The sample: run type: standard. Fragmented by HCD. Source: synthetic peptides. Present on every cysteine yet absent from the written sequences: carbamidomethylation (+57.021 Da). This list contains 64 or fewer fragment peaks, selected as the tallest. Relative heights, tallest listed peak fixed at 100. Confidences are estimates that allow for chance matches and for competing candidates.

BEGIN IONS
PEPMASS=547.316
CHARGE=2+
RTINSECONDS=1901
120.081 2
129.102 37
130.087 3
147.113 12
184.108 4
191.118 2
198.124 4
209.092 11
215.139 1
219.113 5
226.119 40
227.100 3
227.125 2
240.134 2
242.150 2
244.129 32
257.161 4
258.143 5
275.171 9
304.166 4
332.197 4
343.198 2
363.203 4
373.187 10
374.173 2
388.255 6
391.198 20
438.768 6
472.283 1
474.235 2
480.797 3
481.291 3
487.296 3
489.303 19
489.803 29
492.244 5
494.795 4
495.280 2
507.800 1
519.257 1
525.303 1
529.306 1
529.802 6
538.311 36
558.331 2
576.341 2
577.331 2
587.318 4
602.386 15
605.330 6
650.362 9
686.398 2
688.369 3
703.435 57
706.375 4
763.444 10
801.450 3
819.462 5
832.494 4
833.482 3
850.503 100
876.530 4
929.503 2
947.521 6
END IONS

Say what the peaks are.
147.113 y1 +K | 275.171 y2 +Q | 388.255 y3 +L | 489.303 y4 +T | 602.386 y5 +I | 703.435 y6 +T | 850.503 y7 +F | 489.803 y8^2 +K | 244.129 b2 +DK | 391.198 b3 +F | 492.244 b4 +T | 605.330 b5 +I | 706.375 b6 +T | 819.462 b7 +L | 947.521 b8 +Q | 129.102 y1-18 | 130.087 y1-17 | 257.161 y2-18 | 258.143 y2-17 | 832.494 y7-18 | 833.482 y7-17 | 480.797 y8-18^2 | 481.291 y8-17^2 | 226.119 b2-18 | 227.100 b2-17 | 373.187 b3-18 | 374.173 b3-17 | 474.235 b4-18 | 587.318 b5-18 | 688.369 b6-18 | 801.450 b7-18 | 929.503 b8-18 | 363.203 a3 | 577.331 a5 | 538.311 precursor-18^2 | 215.139 TI internal | 242.150 LQ internal | 343.198 TLQ internal | 120.081 immonium F

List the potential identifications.
DKFTITLQK (confidence 99%)

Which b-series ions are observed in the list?
b2, b3, b4, b5, b6, b7 and b8.

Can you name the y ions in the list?
y1, y2, y3, y4, y5, y6, y7 and y8.